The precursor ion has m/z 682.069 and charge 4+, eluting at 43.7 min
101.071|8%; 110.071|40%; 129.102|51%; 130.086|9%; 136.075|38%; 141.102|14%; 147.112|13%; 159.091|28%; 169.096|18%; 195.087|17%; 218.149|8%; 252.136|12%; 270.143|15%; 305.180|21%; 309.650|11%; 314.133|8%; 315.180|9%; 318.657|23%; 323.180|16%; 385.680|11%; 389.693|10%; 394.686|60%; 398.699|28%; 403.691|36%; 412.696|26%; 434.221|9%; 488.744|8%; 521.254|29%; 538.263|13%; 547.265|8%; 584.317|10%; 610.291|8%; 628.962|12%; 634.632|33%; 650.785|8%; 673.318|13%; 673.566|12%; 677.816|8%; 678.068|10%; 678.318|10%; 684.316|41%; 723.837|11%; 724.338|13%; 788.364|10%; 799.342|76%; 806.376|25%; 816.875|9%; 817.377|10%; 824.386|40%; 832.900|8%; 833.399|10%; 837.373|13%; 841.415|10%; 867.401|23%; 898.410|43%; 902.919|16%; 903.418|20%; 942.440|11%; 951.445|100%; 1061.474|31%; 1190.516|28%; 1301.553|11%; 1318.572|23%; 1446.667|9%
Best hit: HGKPTDSTPATWKQEYVDYSESAK 99%
PTMs: none | Chemical formula: C120H177N31O42 | Calculated monoisotopic mass: 2724.2667 Da | Protein: H/ACA ribonucleoprotein complex subunit DKC1 (DKC1, O60832) | Protein positions: 401-424 | Neutral mass: 2724.247 Da | Stretches of unproven order: H1-G2, P4-D6, S7-T8
Ion assignments:
101.071|8% (imm. Q); 110.071|40% (imm. H); 129.102|51% (y1-H2O); 130.086|9% (y1-NH3); 136.075|38% (imm. Y); 141.102|14% (internal PA-CO); 147.112|13% (y1); 159.091|28% (imm. W); 169.096|18% (internal PA); 195.087|17% (b2); 218.149|8% (y2); 252.136|12% (b5-H2O^2+); 270.143|15% (internal TPA); 305.180|21% (y3); 309.650|11% (b6-H2O^2+); 314.133|8% (internal PTD); 315.180|9% (internal WK); 318.657|23% (b6^2+); 323.180|16% (b3); 385.680|11% (?); 389.693|10% (?); 394.686|60% (?); 398.699|28% (?); 403.691|36% (b8-H2O^2+); 412.696|26% (b8^2+); 434.221|9% (y4); 488.744|8% (?); 521.254|29% (y5); 538.263|13% (b11-H2O^2+); 547.265|8% (b11^2+); 584.317|10% (internal PATWK); 610.291|8% (?); 628.962|12% (?); 634.632|33% (y16^3+); 650.785|8% (y11-H2O^2+); 673.318|13% (?); 673.566|12% (?); 677.816|8% (precursor-NH3^4+); 678.068|10% (precursor-NH3^4+ isotope); 678.318|10% (precursor-NH3^4+ 2nd isotope); 684.316|41% (y6); 723.837|11% (y12^2+); 724.338|13% (y12^2+ isotope); 788.364|10% (?); 799.342|76% (y7); 806.376|25% (b8-H2O); 816.875|9% (y13^2+); 817.377|10% (y13^2+ isotope); 824.386|40% (b8); 832.900|8% (b15^2+); 833.399|10% (b15^2+ isotope); 837.373|13% (?); 841.415|10% (?); 867.401|23% (y14^2+); 898.410|43% (y8); 902.919|16% (y15^2+); 903.418|20% (y15^2+ isotope); 942.440|11% (y16-H2O^2+); 951.445|100% (y16^2+); 1061.474|31% (y9); 1190.516|28% (y10); 1301.553|11% (y11-NH3); 1318.572|23% (y11); 1446.667|9% (y12)

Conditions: The sample was taken from Homo sapiens. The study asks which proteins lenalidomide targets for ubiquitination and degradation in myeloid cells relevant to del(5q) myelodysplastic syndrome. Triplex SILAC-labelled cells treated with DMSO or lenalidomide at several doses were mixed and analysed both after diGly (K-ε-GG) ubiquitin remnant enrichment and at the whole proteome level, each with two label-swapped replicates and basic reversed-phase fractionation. Sample details: extract: whole proteome; method: triplex SILAC (light/medium/heavy), basic reversed-phase fractionation, Q Exactive; silac mix: light lenalidomide 1 uM, medium lenalidomide 10 uM, heavy DMSO; fraction: 20. enzyme=trypsin. Dissociation method: HCD.